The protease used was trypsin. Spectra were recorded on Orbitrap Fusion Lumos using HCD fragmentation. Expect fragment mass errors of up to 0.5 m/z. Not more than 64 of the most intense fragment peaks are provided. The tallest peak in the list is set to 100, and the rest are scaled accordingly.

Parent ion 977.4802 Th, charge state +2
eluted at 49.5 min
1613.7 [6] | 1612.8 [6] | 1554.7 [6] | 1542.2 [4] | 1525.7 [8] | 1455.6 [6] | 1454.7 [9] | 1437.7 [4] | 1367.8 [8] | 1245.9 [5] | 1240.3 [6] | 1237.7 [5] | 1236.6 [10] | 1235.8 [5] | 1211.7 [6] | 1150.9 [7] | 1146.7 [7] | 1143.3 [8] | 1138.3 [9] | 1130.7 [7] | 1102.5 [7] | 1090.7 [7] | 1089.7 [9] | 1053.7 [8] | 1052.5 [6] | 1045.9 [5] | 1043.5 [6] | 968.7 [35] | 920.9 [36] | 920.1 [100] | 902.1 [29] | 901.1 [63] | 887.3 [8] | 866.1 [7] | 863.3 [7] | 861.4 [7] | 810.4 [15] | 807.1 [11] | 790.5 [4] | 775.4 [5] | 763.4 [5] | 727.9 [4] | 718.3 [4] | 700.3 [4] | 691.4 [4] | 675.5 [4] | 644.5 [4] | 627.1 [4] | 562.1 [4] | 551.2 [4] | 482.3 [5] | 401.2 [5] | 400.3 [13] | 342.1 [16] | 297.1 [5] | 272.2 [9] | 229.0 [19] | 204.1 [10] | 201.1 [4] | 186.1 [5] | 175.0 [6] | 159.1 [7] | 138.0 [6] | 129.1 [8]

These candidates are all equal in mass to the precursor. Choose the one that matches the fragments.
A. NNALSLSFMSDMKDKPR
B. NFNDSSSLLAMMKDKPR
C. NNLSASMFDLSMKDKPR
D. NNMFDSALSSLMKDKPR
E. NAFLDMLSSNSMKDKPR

C, NNLSASMFDLSMKDKPR. The number of matched b and y ions is 11 for A, 6 for B, 19 for C, 9 for D and 7 for E.

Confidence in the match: 99%
Ion assignments: {"y1": 175.0, "a2": 201.1, "b2": 229.0, "y2": 272.2, "b3": 342.1, "y3": 400.3, "b5-H2O": 482.3, "b7-H2O": 700.3, "b7": 718.3, "y12++": 727.9, "y13++": 763.4, "y14++": 807.1, "y7": 861.4, "y16++": 920.1, "precursor-H2O++": 968.7, "y9": 1089.7, "y9 13C": 1090.7, "y10": 1236.6, "y10 13C": 1237.7, "y11": 1367.8, "y12-NH3": 1437.7, "y12": 1454.7, "y12 13C": 1455.6, "y13": 1525.7, "b14": 1554.7, "y14": 1612.8, "y14 13C": 1613.7}